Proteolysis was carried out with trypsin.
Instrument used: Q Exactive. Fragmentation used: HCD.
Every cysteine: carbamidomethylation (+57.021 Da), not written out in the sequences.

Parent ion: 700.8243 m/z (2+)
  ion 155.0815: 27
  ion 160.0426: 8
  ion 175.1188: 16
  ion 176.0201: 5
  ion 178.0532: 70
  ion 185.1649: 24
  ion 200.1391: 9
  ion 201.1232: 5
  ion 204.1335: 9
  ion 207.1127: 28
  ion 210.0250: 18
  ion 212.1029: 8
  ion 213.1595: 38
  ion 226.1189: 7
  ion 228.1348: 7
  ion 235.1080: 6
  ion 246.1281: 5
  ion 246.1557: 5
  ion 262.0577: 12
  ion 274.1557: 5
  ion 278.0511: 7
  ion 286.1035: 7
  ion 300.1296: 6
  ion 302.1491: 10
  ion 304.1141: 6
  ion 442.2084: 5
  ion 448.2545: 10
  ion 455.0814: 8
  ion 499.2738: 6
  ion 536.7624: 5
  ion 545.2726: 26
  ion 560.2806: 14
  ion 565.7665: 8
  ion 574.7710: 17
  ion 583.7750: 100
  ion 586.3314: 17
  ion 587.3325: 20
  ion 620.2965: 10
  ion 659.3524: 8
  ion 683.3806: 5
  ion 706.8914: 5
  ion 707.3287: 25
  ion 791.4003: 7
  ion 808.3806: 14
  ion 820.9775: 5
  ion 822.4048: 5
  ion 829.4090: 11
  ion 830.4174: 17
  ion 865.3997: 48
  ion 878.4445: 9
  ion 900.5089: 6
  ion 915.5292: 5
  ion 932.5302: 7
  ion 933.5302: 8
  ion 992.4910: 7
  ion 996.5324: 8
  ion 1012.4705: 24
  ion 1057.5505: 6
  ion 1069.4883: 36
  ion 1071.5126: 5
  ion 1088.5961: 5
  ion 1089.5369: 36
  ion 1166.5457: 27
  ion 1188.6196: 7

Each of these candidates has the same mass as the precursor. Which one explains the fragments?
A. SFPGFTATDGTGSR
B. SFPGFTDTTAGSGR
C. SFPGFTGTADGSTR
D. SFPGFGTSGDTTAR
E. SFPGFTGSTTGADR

SFPGFGTSGDTTAR, listed as D. b and y ions with a match: 7 for A, 7 for B, 8 for C, 12 for D and 9 for E.

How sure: confident
Annotation: y12++ (583.7750); y9 (865.3997); y11 (1069.4883); a2 (207.1127); y12 (1166.5457); internal PG (155.0815); y5-H2O (545.2726); y7 (707.3287); y10 (1012.4705); y12-H2O++ (574.7710); y1 (175.1188); y8 (808.3806); internal FPG (302.1491); y4 (448.2545); y6 (620.2965); b2 (235.1080); y2 (246.1557)